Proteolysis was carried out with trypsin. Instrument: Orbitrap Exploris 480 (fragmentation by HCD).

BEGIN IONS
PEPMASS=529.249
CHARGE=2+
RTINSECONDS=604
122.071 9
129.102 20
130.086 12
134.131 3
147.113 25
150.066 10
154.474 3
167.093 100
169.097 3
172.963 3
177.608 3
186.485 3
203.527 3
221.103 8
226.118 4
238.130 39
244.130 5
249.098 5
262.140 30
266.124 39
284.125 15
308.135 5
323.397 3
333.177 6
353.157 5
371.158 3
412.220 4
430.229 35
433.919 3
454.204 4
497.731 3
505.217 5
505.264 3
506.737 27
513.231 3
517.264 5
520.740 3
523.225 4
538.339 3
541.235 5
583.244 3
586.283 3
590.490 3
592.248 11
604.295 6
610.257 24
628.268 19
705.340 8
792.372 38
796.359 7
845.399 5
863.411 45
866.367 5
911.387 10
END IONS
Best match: H(+57.02)ASTSSPADK
Match confidence: 50%
Other possibilities: (+57.02)-HASTSSPADK (40%)
Observed mass: 1056.483 Da
Peak annotations, taking the likeliest candidate:
- y1-H2O, 129.102
- y1-NH3, 130.086
- y1, 147.113
- a1, 167.093
- internal PA, 169.097
- a2, 238.130
- y2-H2O, 244.130
- y2, 262.140
- b2, 266.124
- internal PAD, 284.125
- y3, 333.177
- b3, 353.157
- internal SPAD, 371.158
- y4-H2O, 412.220
- y4, 430.229
- b4, 454.204
- y5, 517.264
- precursor-NH3^2+, 520.740
- b5-H2O, 523.225
- b5, 541.235
- y6-H2O, 586.283
- y6, 604.295
- b6-H2O, 610.257
- b6, 628.268
- y7, 705.340
- y8, 792.372
- b8, 796.359
- y9-H2O, 845.399
- y9, 863.411
- b9, 911.387